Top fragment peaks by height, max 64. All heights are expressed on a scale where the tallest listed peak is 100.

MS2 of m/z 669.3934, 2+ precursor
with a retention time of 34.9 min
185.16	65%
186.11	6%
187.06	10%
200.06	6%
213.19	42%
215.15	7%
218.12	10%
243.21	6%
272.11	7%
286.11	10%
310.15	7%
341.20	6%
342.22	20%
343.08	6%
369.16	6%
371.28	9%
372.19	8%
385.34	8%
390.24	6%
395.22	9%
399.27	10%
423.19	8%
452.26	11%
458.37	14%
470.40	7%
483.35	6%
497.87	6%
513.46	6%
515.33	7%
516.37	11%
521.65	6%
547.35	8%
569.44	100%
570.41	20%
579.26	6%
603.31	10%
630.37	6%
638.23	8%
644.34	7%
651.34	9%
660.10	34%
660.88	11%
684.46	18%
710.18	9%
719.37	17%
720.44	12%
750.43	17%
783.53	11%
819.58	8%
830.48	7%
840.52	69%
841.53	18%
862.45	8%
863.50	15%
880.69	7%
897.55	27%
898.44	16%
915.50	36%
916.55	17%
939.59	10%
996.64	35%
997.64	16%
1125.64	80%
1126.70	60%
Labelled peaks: a2 = 185.16, b2 = 213.19, b3 = 342.22, a4 = 371.28, b4 = 399.27, y5 = 569.44, y5 iso1 = 570.41, prec-H2O^2 = 660.10, y6 = 684.46, y7 = 783.53, y8 = 840.52, y8 iso1 = 841.53, y9 = 939.59, y10 = 996.64, y10 iso1 = 997.64, y11 = 1125.64, y11 iso1 = 1126.70
Peptide matches:
  VIEGVGVDPAIIR	high
Modifications: none; Chemical formula: C60H104N16O18; Theoretical neutral mass: 1336.7715 Da; Error: +0.6 ppm; Explained intensity: 57%; Bonds covered: 7 of 12; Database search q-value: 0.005; Precursor neutral mass: 1336.772 Da; Stretches of unproven order: V1-I2, P9-R13

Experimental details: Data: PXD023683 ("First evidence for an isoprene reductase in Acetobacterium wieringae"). Sample details: organism: enrichment culture (Acetobacterium wieringae and Comamonas sp.); material: cells; medium: H2/bicarbonate minimal medium; treatment: no isoprene; time: 10 days. Protease for the digest: trypsin. Run on Orbitrap Fusion Lumos, fragmented with HCD. Fragment tolerance: 0.5 m/z.